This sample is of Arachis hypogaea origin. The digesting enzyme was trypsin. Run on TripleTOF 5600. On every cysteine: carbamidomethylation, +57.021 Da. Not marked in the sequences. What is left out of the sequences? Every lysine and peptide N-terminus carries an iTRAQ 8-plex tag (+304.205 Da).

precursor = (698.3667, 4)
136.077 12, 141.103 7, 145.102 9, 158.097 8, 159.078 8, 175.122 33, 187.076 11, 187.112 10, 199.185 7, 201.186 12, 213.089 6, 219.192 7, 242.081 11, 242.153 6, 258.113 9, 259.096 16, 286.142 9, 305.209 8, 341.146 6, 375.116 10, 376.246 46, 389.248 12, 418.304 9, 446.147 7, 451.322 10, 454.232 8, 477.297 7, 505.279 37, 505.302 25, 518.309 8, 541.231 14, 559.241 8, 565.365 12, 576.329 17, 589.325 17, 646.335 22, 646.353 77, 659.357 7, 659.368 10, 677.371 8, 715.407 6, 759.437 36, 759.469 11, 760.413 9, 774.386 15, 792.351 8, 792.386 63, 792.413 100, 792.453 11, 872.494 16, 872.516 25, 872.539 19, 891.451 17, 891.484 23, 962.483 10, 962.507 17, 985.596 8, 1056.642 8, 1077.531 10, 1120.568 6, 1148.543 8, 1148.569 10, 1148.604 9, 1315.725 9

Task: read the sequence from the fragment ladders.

The precursor, m/z 698.3667 with charge state 4+, has neutral mass 2789.438 Da.

y ions, from the C-terminus, starting at water plus a proton (19.018):
y1 175.122: +156.104 = R
y3 389.248: +214.126 = maybe L/I + T; order not shown
y5 589.325: +200.077 = maybe A + E; order not shown
y6 646.353: +57.028 = G
y7 759.437: +113.084 = L/I
y8 872.516: +113.079 = L/I
y9 985.596: +113.080 = L/I
y10 1056.642: +71.046 = A
y? 1315.725: +259.083 = maybe C(+57.02) + V, or M + Q; order not shown
The whole peptide (MH+) lies 1474.72 above the last y ion, matching an open gap

From a start of one proton (1.007), the b ions read from the N-terminal end:
b1 376.246: +375.239 = A with the terminal +304.21
b2 505.302: +129.056 = E
b3 576.329: +71.027 = A
b4 677.371: +101.042 = T
b5 792.413: +115.042 = D
b6 891.484: +99.071 = V
b7 962.507: +71.023 = A
b8 1077.531: +115.024 = a mass that would fit D
b9 1148.569: +71.038 = A

Between the cleavages of b 1148.569 and y 1315.725, by the precursor mass: 327.16 = an open gap

So far the sequence reads AEATDVA(115.024 Da)A(327.16 Da)(259.083 Da)ALLLG(200.077 Da)(214.126 Da)R, with masses in place of the unread parts. Any L could be I.

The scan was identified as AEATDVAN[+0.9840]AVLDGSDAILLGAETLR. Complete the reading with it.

Gap 115.024 -> N[+0.9840] (115.027)
Gap 327.16 -> VLD (327.179)
Gap 259.083 -> GSD (259.080)
Gap 200.077 -> AE (200.080)
Gap 214.126 -> TL (214.132)
The peptide's calculated mass is 2789.460 Da.

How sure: secure, 98%
Labelled peaks:
175.122 → y1+
286.142 → int(DVA)
375.116 → int(DGSD)
376.246 → b1+
389.248 → y3+
477.297 → a2+
505.302 → b2+
576.329 → b3+
589.325 → y5+
646.353 → y6+
659.368 → b4-H2O+
677.371 → b4+
759.437 → y7+
774.386 → b5-H2O+
792.413 → b5+
872.516 → y8+
891.484 → b6+
962.507 → b7+
985.596 → y9+
1056.642 → y10+
1077.531 → b8+
1148.569 → b9+
1315.725 → y13+